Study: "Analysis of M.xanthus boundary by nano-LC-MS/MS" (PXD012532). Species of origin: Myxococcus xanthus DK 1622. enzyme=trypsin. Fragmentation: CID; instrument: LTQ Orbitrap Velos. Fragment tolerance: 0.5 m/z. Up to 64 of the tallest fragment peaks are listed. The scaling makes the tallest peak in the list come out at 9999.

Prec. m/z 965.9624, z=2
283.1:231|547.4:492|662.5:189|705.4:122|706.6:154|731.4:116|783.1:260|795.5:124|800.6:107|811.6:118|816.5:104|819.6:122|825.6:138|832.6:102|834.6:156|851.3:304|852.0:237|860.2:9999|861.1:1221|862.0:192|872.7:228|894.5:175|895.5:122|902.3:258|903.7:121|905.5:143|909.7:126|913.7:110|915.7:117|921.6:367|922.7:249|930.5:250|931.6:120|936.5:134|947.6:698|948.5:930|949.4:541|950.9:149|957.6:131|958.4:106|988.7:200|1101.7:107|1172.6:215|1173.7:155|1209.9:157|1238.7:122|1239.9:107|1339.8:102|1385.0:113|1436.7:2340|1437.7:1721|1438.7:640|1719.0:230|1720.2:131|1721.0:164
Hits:
* LVPGKPTSYYYDNEER (confidence 99%)
PTMs: none; Formula: C87H127N21O29; Calculated monoisotopic mass: 1929.9109 Da; Backbone bonds with an ion: 4 of 15; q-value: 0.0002; From protein: Penicillin acylase family protein (MXAN_2906, Q1D8A6); Protein's organism: Myxococcus xanthus
Peak identities: 547.4 [y4+], 1436.7 [y11+], 783.1 [y12++], 1719.0 [y14+], 860.2 [y14++], 851.3 [y14-H2O++], 1437.7 [y11+ M+1], 1720.2 [y14+ M+1]